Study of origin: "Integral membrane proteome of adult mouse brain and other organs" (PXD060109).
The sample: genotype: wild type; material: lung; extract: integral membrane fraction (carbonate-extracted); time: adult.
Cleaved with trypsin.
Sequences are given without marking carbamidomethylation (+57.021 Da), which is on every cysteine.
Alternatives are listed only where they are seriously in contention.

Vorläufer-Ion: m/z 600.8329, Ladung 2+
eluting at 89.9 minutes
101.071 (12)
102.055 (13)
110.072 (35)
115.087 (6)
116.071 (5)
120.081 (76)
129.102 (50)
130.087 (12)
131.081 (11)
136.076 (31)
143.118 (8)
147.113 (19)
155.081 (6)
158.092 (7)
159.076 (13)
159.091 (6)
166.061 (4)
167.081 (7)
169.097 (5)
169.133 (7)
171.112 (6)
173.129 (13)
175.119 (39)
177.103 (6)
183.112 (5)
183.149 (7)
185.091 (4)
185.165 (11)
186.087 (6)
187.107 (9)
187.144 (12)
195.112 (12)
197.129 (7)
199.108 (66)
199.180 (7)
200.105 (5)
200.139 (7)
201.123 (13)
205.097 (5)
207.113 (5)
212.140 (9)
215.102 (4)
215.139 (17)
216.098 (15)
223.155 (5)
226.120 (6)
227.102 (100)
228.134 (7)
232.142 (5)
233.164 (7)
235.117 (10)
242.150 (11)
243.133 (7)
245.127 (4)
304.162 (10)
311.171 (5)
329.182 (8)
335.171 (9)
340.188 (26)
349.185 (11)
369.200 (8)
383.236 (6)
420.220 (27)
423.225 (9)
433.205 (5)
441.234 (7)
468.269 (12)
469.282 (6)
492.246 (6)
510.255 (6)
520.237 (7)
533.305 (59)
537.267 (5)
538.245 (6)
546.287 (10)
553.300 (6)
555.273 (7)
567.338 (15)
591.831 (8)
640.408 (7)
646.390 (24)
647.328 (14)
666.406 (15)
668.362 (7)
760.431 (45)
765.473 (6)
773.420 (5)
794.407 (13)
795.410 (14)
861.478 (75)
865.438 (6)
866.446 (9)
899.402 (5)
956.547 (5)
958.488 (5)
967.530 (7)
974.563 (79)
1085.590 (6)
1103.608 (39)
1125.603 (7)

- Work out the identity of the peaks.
  y1 175.12
y3 349.19
y4 420.22
y5 533.31
y6 646.39
y7 760.43
y8 861.48
y9 974.56
y10 1103.61
b2 227.10
b3 340.19
b4 441.23
b5 555.27
b6 668.36
y1-NH3 158.09
y2-NH3 245.13
y9-H2O 956.55
y10-H2O 1085.59
b4-H2O 423.23
b5-H2O 537.27
a2 199.11
precursor-H2O++ 591.83
AS-CO internal 131.08
AS internal 159.08
LT-CO internal 187.14
LT-H2O internal 197.13
NI-CO internal 200.14
LT internal 215.14
TN internal 216.10
NI internal 228.13
EL internal 243.13
LTN-H2O internal 311.17
LTN internal 329.18
imm E 102.06

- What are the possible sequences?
  PELTNILASSR
ID confidence: almost certain, 99%

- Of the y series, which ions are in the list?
  y1, y3, y4, y5, y6, y7, y8, y9 and y10.

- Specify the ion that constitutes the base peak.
  m/z 227.102 is due to b2, that is, the first 2 residues (PE), charge 1+.